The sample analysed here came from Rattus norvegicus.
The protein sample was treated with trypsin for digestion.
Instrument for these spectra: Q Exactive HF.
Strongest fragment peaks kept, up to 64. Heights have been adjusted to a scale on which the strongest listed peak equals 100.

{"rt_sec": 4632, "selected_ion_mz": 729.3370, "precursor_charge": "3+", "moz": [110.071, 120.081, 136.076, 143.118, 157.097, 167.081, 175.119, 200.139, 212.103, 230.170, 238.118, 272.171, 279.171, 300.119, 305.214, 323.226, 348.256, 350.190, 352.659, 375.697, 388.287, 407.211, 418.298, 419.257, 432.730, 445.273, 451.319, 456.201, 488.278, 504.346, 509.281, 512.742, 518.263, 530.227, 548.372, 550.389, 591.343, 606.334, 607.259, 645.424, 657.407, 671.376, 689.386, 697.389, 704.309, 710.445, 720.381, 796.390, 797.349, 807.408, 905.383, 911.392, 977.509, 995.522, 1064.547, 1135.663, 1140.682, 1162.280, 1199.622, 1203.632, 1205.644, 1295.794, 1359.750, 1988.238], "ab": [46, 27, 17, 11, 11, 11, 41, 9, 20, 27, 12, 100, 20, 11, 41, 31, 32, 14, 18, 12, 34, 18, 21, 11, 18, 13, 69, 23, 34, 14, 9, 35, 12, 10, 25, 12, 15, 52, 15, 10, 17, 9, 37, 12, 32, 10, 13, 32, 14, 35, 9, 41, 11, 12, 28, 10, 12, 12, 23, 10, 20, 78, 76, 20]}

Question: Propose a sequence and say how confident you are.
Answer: (tmtpro)-NS(ph)PNNISGISNPPGT(ph)PR
P(correct): 99%

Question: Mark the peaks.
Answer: [(175.119, "y1"), (272.171, "y2"), (607.259, "y5"), (704.309, "y6"), (352.659, "y6^2+"), (905.383, "y8"), (419.257, "b1"), (797.349, "b4"), (911.392, "b5"), (509.281, "y5-H3PO4"), (606.334, "y6-H3PO4"), (720.381, "y7-H3PO4"), (807.408, "y8-H3PO4"), (977.509, "y10-H3PO4"), (1064.547, "y11-H3PO4"), (488.278, "b2-H3PO4"), (305.214, "cleaved tag")]

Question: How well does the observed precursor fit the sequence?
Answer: Theoretical m/z = 729.3370, thus error = 0.0 ppm.

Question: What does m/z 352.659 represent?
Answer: The ion y6^2+ accounts for m/z 352.659: the last 6 residues (PPGTPR), charge 2+.